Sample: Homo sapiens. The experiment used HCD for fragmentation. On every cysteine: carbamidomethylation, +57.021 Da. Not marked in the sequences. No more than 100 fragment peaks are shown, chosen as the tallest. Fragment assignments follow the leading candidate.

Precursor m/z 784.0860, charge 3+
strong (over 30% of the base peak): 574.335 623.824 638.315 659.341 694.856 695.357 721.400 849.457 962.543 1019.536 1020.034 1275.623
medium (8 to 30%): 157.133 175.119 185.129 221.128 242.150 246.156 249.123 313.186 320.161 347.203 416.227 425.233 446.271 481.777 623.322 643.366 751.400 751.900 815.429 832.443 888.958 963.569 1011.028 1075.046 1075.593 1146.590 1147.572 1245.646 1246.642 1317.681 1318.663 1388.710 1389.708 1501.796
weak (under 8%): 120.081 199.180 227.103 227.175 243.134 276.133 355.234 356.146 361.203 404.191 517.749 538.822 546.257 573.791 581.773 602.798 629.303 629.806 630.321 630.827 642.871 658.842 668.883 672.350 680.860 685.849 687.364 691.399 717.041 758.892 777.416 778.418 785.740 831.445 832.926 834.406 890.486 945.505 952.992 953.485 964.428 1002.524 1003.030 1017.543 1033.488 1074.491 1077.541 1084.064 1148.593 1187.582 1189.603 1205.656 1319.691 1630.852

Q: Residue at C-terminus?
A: Arginine, i.e. R.

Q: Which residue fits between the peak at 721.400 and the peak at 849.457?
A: Observed difference: 128.057. Matching residue: glutamine (Q). Residue mass: 128.059.

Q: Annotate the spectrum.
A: 175.119 -> y1; 246.156 -> y2; 347.203 -> y3; 446.271 -> y4; 574.335 -> y5; 721.400 -> y6; 361.203 -> y6++; 849.457 -> y7; 425.233 -> y7++; 962.543 -> y8; 481.777 -> y8++; 1019.536 -> y17++; 185.129 -> b2; 313.186 -> b3; 1033.488 -> b9; 1146.590 -> b10; 573.791 -> b10++; 1275.623 -> b11; 638.315 -> b11++; 1388.710 -> b12; 694.856 -> b12++; 1501.796 -> b13; 751.400 -> b13++; 815.429 -> b14++; 888.958 -> b15++; 952.992 -> b16++; 1002.524 -> b17++; 831.445 -> y7-H2O; 832.443 -> y7-NH3; 416.227 -> y7-H2O++; 945.505 -> y8-NH3; 1011.028 -> y17-NH3++; 1075.046 -> y18-NH3++; 629.303 -> b11-H2O++; 629.806 -> b11-NH3++; 685.849 -> b12-H2O++; 157.133 -> a2; 778.418 -> prec-NH3+++; 199.180 -> int LL-CO; 227.175 -> int LL; 242.150 -> int LQ; 243.134 -> int EL; 276.133 -> int QF; 355.234 -> int LLQ; 404.191 -> int QFQ; 120.081 -> immonium F; 695.357 -> b12++ iso1; 751.900 -> b13++ iso1; 1003.030 -> b17++ iso1; 1020.034 -> y17++ iso1; 1389.708 -> b12 iso1

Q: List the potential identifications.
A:
1. ALQPLDHEELELLQFQVTAR (99%)

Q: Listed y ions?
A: y1, y2, y3, y4, y5, y6, y7, y8 and y17.

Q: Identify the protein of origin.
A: Protocadherin alpha-4 (PCDHA4, Q9UN74), residues 519 to 538.